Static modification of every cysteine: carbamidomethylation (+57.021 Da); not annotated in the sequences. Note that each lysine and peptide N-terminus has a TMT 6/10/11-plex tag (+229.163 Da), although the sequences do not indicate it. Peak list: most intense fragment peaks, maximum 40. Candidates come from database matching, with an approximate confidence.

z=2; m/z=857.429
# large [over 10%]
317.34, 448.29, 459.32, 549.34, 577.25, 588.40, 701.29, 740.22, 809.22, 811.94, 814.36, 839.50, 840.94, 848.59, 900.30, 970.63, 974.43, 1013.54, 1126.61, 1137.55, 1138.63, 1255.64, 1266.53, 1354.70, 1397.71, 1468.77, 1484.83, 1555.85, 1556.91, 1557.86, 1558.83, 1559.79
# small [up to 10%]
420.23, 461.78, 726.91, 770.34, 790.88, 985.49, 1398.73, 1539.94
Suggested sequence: SMEYCIIEVNAR - almost certain
Modifications: only the fixed ones | Chemical formula: C70[13C]4H121N18[15N]O23S2 | Theoretical neutral mass: 1712.8429 Da | Explained intensity: 72% | Cleavages seen: 11 of 11 | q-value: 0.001 | From protein: Carbamoyl-phosphate synthase [ammonia], mitochondrial (Cps1, Q8C196) | Position in protein: 707-718 | Neutral mass: 1712.843 Da | Specificity: one end was not made by the enzyme | Order not fixed by the main ion series: none
Ion assignments: b1 (317.34), a2 (420.23), b2 (448.29), y4 (459.32), a3 (549.34), b3 (577.25), y5 (588.40), y6 (701.29), b4 (740.22), y7 (814.36), prec-18(2+) (848.59), b5 (900.30), y8 (974.43), a6 (985.49), b6 (1013.54), b7 (1126.61), y9 (1137.55), y9 M+1 (1138.63), b8 (1255.64), y10 (1266.53), b9 (1354.70), y11 (1397.71), y11 M+1 (1398.73), b10 (1468.77), b11 (1539.94)

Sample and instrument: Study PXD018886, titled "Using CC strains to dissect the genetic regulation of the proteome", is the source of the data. Source organism: Mus musculus. Liver lysed in urea/EPPS, reduced, alkylated, Lys-C/trypsin digested, TMT11plex labelled with pooled reference channel, basic pH reversed-phase fractionation (12 of 24 fractions), nanoLC on Accucore C18, Orbitrap Fusion Lumos SPS-MS3. Sample conditions: material: liver; strain: Collaborative Cross inbred strains (mixed); mixed: 10 Collaborative Cross mice of both sexes plus pooled reference channel. Protease for the digest: trypsin. Mass spectrometer Orbitrap Fusion Lumos, fragmentation CID. Low-resolution MS/MS; allow 0.5 m/z on fragment masses.